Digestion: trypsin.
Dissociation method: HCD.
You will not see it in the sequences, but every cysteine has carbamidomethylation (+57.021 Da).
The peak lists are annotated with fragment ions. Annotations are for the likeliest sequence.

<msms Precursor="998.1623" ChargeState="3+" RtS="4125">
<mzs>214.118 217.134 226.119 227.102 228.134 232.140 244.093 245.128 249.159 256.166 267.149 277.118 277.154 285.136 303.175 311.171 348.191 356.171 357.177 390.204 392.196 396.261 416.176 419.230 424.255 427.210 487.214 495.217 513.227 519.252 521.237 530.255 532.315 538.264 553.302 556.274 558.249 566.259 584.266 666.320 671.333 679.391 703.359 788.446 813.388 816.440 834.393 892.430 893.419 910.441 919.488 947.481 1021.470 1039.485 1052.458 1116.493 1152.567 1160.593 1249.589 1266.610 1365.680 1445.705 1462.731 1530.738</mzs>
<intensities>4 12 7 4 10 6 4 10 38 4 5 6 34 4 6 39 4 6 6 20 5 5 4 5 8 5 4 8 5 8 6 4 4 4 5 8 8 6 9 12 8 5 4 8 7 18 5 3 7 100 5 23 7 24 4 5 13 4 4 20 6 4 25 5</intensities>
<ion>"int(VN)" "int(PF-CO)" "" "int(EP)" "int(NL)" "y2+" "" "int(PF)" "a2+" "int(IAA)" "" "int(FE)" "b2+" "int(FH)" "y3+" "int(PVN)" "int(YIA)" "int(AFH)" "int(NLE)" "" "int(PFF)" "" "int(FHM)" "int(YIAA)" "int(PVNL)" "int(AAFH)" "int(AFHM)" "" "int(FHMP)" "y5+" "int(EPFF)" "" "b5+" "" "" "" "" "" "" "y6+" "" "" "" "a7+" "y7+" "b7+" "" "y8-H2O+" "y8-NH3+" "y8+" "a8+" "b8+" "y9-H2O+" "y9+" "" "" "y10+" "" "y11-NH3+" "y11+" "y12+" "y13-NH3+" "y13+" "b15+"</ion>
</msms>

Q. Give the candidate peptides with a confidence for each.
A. LYIAAFHMPPSSGSAPVNLEPFFESAGR (0.98)

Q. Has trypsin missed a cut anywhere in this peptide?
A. None were missed.